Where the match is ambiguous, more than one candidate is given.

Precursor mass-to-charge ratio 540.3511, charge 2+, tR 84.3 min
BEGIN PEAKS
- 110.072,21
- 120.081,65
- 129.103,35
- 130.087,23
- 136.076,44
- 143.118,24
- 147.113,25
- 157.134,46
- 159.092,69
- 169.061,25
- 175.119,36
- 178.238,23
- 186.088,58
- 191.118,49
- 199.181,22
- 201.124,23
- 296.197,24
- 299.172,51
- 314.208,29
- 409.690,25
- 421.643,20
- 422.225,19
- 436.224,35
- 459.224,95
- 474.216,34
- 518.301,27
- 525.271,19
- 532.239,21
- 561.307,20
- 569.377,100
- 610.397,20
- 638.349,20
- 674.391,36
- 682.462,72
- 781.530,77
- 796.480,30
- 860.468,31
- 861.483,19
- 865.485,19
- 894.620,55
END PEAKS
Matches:
1. GQLVIPALLR (0.99)
Explained intensity: 32% | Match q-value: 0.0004 | Stretches of unproven order: G1-Q2, P6-L9
Fragment matches:
BEGIN PEAKS
- 110.072,21 [none]
- 120.081,65 [none]
- 129.103,35 [none]
- 130.087,23 [none]
- 136.076,44 [none]
- 143.118,24 [none]
- 147.113,25 [none]
- 157.134,46 [none]
- 159.092,69 [none]
- 169.061,25 [b(2)-NH3]
- 175.119,36 [y(1)]
- 178.238,23 [none]
- 186.088,58 [b(2)]
- 191.118,49 [none]
- 199.181,22 [none]
- 201.124,23 [none]
- 296.197,24 [none]
- 299.172,51 [b(3)]
- 314.208,29 [none]
- 409.690,25 [none]
- 421.643,20 [none]
- 422.225,19 [none]
- 436.224,35 [none]
- 459.224,95 [none]
- 474.216,34 [none]
- 518.301,27 [none]
- 525.271,19 [none]
- 532.239,21 [none]
- 561.307,20 [none]
- 569.377,100 [y(5)]
- 610.397,20 [none]
- 638.349,20 [none]
- 674.391,36 [none]
- 682.462,72 [y(6)]
- 781.530,77 [y(7)]
- 796.480,30 [none]
- 860.468,31 [none]
- 861.483,19 [none]
- 865.485,19 [none]
- 894.620,55 [y(8)]
END PEAKS

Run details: Sample organism: Moorella thermoacetica ATCC 39073. Sample details: strain: ATCC 39073. The protein sample was treated with trypsin for digestion. Peptides were fragmented with HCD and the spectra were recorded on Orbitrap Fusion Lumos.